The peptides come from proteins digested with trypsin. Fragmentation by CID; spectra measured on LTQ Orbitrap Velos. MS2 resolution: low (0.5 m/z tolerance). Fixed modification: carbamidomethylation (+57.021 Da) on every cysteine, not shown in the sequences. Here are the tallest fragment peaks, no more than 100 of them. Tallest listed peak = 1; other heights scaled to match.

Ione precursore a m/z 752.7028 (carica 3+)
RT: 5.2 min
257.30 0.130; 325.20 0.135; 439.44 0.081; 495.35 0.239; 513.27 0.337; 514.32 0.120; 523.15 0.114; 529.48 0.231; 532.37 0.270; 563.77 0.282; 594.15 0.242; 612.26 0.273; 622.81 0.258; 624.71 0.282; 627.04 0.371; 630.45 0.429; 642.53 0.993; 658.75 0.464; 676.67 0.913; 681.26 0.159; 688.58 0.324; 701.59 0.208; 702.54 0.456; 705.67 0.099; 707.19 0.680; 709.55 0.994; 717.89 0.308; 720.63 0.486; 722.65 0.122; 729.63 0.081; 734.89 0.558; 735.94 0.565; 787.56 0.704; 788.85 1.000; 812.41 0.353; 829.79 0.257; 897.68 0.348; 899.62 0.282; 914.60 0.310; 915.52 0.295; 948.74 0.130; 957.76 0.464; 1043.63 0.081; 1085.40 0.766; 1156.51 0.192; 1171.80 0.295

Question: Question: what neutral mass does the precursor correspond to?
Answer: The expression (m/z − 1.00728) × 3 evaluates to 2255.087 Da.

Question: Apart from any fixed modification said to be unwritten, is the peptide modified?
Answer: No.

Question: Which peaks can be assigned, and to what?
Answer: 787.56 = y6 | 1043.63 = y8 +QQ | 1171.80 = y9 +Q | 529.48 = b5 | 630.45 = b6 +T | 701.59 = b7 +A | 957.76 = b9 +QQ | 257.30 = y2-H2O | 897.68 = y7-H2O

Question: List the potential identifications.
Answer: RGSNNTAQQQQQQQQQQQK
Reliability: very strong
Other possibilities: n/a

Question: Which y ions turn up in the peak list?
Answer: y6, y8 and y9.